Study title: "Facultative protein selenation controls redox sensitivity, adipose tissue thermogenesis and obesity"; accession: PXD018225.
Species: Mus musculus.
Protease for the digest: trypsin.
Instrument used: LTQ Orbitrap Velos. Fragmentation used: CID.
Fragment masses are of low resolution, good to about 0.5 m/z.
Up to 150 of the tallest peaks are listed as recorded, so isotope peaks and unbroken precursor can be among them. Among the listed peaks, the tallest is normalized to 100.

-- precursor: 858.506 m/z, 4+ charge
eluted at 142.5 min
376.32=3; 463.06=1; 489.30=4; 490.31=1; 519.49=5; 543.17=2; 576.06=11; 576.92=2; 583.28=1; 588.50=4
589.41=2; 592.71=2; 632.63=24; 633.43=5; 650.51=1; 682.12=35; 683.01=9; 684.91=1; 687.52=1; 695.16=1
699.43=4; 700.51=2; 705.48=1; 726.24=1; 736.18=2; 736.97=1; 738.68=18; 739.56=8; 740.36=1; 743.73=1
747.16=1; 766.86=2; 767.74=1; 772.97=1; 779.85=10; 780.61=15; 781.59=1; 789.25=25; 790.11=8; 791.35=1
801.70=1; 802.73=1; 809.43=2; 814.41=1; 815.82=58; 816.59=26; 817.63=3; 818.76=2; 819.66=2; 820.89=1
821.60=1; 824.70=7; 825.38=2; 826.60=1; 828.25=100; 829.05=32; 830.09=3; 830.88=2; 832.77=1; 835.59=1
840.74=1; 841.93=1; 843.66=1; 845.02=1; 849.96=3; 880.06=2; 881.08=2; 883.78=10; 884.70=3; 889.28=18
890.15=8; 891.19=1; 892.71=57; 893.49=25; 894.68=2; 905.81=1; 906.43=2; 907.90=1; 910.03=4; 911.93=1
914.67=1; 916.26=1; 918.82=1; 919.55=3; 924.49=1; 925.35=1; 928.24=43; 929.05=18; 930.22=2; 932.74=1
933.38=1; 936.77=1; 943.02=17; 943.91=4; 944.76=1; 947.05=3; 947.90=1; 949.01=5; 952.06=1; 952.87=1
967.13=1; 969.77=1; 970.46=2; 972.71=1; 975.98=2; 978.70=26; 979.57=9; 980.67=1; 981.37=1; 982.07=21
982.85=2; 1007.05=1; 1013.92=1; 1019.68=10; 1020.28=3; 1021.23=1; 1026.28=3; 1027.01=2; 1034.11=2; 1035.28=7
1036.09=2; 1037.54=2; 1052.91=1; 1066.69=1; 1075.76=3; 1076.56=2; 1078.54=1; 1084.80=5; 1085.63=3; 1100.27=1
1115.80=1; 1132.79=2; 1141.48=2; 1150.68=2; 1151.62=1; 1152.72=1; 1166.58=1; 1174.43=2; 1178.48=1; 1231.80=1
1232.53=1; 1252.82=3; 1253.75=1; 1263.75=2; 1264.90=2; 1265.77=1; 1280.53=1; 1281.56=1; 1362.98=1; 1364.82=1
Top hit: (tmt)-IAEGVPQLLIVLTAEPSGDDVRGPSVVLK(tmt)
Match confidence: high, 99%
Modified residues: a TMT 6/10/11-plex tag on the N-terminus and a TMT 6/10/11-plex tag on K29 | Elemental formula: C149[13C]8H266N36[15N]2O46 | Theoretical neutral mass: 3429.9853 Da | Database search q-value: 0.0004 | Protein: Collagen alpha-3(VI) chain (Col6a3, E9PWQ3) | Protein positions: 1125-1153 | Protein's organism: Mus musculus | Residues whose order the peaks leave open: I1-V5, P6-L9, P16-V26
Explained peaks:
m/z 828.25: y14++
m/z 815.82: b14-H2O++
m/z 892.71: y15++
m/z 928.24: y16++
m/z 682.12: b11++
m/z 978.70: y17++
m/z 789.25: b13++
m/z 632.63: b10++
m/z 738.68: b12++
m/z 889.28: b15++
m/z 576.06: b9++
m/z 1019.68: b8-H2O
m/z 1035.28: y18++
m/z 824.70: b14++
m/z 588.50: y3
m/z 699.43: b5
m/z 489.30: y2
m/z 376.32: y1
m/z 1263.75: b10
m/z 700.51: b5 isotope
m/z 1264.90: b10 isotope
m/z 490.31: y2 isotope